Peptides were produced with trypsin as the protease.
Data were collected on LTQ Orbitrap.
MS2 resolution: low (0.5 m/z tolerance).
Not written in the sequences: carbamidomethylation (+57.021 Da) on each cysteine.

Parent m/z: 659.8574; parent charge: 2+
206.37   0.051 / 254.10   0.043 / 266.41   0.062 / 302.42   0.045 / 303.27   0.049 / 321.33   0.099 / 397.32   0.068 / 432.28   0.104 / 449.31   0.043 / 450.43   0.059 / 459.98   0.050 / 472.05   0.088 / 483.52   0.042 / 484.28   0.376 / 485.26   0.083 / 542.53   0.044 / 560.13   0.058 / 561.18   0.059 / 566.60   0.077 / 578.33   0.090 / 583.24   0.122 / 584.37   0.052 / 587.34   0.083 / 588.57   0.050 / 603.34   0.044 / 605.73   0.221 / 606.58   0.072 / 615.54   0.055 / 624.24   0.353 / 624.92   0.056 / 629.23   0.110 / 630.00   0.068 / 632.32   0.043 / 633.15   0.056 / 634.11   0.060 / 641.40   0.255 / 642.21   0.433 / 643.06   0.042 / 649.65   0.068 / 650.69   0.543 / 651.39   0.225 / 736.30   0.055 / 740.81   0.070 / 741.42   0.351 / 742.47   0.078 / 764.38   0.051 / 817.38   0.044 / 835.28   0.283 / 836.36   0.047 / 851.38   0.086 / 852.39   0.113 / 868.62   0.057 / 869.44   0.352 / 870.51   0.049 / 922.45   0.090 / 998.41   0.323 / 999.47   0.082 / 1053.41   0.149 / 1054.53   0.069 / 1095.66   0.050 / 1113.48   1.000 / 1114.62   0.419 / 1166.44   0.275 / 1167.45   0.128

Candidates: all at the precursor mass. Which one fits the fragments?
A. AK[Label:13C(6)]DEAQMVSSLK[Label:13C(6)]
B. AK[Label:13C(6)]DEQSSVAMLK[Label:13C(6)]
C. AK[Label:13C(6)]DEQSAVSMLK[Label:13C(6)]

Selected: C, AK[Label:13C(6)]DEQSAVSMLK[Label:13C(6)]. b and y ion matches: 12 for A, 15 for B and 18 for C.

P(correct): 99%
Marked peaks: b(3)-H2O at 303.27; b(3) at 321.33; y(3) at 397.32; b(4)-H2O at 432.28; y(4) at 484.28; y(4) iso1 at 485.26; b(5)-H2O at 560.13; b(5)-NH3 at 561.18; b(5) at 578.33; y(5) at 583.24; y(5) iso1 at 584.37; y(11)^2+ at 624.24; precursor-H2O^2+ at 650.69; b(7) at 736.30; y(7) at 741.42; y(7) iso1 at 742.47; b(8)-H2O at 817.38; b(8) at 835.28; b(8) iso1 at 836.36; y(8)-H2O at 851.38; y(8)-NH3 at 852.39; y(8) at 869.44; y(8) iso1 at 870.51; b(9) at 922.45; y(9) at 998.41; y(9) iso1 at 999.47; b(10) at 1053.41; b(10) iso1 at 1054.53; y(10) at 1113.48; y(10) iso1 at 1114.62; b(11) at 1166.44; b(11) iso1 at 1167.45